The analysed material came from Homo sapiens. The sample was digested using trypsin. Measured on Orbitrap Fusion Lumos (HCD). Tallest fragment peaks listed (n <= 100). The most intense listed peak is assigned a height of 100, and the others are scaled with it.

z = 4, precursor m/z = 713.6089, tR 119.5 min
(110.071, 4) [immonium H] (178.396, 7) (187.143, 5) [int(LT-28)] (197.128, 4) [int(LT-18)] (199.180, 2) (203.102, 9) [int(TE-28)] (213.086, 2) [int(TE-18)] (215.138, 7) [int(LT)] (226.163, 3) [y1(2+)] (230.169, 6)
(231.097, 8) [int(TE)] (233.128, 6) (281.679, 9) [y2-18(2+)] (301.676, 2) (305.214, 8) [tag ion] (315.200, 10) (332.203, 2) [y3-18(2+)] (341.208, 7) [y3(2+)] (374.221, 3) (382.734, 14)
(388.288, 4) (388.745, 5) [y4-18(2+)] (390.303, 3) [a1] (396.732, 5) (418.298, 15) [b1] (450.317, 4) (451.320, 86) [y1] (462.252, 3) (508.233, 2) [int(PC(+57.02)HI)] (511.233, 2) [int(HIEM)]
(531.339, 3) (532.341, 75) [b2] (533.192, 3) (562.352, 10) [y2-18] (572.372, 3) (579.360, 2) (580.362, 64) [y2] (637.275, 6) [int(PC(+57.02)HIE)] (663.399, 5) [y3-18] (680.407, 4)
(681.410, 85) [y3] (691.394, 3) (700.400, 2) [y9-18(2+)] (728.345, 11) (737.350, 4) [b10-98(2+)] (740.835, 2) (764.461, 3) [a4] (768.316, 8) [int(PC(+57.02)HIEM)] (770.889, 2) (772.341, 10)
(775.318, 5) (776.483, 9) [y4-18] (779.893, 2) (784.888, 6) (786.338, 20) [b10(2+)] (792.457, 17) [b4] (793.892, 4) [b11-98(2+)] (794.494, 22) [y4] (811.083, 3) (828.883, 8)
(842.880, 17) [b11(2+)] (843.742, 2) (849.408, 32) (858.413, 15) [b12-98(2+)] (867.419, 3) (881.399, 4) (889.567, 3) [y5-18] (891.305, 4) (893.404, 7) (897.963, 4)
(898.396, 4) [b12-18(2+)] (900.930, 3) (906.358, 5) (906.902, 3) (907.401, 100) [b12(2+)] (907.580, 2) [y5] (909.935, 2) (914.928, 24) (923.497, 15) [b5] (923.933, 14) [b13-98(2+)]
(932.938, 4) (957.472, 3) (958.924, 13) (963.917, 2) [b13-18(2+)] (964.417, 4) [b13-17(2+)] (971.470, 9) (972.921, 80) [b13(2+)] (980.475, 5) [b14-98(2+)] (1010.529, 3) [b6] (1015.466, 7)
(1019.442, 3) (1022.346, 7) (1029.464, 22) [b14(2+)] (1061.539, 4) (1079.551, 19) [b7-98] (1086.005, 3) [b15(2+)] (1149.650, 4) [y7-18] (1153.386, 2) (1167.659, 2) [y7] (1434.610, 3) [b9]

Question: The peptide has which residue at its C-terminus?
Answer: Lysine, symbol K.

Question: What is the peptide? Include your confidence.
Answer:
  (+304.21)-INPYMSS(+79.97)PC(+57.02)HIEMILTEK(+304.21), 0.98

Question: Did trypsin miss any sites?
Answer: No missed sites.

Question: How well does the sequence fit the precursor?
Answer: The theoretical m/z is 713.6077, which gives an error of +1.7 ppm.

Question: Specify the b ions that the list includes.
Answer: b1, b2, b4, b5, b6, b9, b10, b11, b12, b13, b14 and b15.

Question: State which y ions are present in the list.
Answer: y1, y2, y3, y4, y5 and y7.